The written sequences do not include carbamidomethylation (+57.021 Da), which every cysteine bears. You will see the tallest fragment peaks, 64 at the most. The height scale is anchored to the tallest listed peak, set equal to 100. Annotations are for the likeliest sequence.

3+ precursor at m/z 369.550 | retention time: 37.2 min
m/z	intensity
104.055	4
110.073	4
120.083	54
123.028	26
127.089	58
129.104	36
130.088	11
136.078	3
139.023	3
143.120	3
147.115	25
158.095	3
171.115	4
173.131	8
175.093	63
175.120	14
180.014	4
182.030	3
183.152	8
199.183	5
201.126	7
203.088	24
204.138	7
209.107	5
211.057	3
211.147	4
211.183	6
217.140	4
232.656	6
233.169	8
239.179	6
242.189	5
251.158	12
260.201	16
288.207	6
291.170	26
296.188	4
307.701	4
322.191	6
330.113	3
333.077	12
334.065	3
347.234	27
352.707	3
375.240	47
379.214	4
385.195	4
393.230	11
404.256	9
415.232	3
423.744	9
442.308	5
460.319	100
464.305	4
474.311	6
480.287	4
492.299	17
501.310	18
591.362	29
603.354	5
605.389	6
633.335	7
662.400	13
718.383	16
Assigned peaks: 175.120 y1, 288.207 y2, 375.240 y3, 474.311 y4, 603.354 y5, 718.383 y6, 423.744 y7^2+, 480.287 y8^2+, 633.335 b5, 158.095 y1-NH3, 415.232 y7-NH3^2+, 233.169 a2, 120.083 imm F
Match: FLKDEVSIR
Probability correct: 0.99
Competing matches: none
Mods: none
Explained intensity: 21%
Residues the ladder does not order: none

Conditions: The sample: material: bacterial cells; medium: meat simulation medium; time: exponential growth phase. Cleaved with trypsin. Acquisition: HCD on Q Exactive HF-X.